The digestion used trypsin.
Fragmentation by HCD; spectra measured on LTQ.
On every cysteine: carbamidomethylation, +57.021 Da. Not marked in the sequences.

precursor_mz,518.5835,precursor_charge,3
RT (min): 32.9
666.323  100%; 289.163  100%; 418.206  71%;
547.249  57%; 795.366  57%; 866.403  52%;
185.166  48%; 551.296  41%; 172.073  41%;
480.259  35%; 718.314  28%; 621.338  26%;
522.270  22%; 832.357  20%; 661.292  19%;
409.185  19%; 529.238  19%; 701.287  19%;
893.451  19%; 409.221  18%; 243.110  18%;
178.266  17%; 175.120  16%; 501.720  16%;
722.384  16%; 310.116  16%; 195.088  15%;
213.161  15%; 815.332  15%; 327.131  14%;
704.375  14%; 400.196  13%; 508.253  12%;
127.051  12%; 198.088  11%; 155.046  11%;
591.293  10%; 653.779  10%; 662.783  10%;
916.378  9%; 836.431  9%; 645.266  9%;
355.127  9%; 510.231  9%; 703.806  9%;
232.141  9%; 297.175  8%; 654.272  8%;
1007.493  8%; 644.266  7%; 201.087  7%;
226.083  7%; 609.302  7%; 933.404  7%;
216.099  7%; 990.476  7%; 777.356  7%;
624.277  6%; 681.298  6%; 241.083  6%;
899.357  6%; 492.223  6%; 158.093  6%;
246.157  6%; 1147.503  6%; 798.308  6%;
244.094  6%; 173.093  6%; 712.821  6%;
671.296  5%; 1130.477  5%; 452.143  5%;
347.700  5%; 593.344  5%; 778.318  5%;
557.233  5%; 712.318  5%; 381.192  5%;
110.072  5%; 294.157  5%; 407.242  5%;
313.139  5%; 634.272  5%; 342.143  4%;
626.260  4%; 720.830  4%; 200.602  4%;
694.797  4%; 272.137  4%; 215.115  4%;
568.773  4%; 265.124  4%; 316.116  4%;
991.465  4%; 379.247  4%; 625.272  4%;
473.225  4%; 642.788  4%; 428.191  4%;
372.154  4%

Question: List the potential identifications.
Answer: IVGHDVTNGNEEGGR - 0.99

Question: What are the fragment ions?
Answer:
289.163,y3
418.206,y4
547.249,y5
185.166,a2
718.314,y7
621.338,b6
522.270,b5
832.357,y8
661.292,y6
409.185,internal-VGHD
529.238,y5-18
701.287,y7-17
893.451,b9
175.120,y1
722.384,b7
310.116,internal-GHD
195.088,internal-GH
213.161,b2
815.332,y8-17
704.375,b7-18
400.196,y4-18
198.088,internal-TN-18
662.783,y13-17^2+
916.378,y9-17
836.431,b8
232.141,y2
1007.493,b10
644.266,y6-17
226.083,internal-NE-18
933.404,y9
216.099,internal-TN
990.476,b10-17
158.093,y1-17
1147.503,y11
244.094,internal-NE
712.821,y14-17^2+ iso1
671.296,y13^2+
1130.477,y11-17
593.344,a6
712.318,y14-17^2+
110.072,imm H
294.157,internal-VGH
407.242,b4
634.272,y12-17^2+
720.830,y14^2+
200.602,y4-18^2+
272.137,y3-17
215.115,y2-17
568.773,b11^2+
265.124,y5-18^2+
316.116,internal-EEG
379.247,a4
642.788,y12^2+
Further peaks fit a co-eluting peptide: GNAEDAAYAR (2+), giving b2 172.073, b3 243.110, y2 246.157, b4 372.154, y3 409.221, y4 480.259, y5 551.296, y6 666.323, y7 795.366, y8 866.403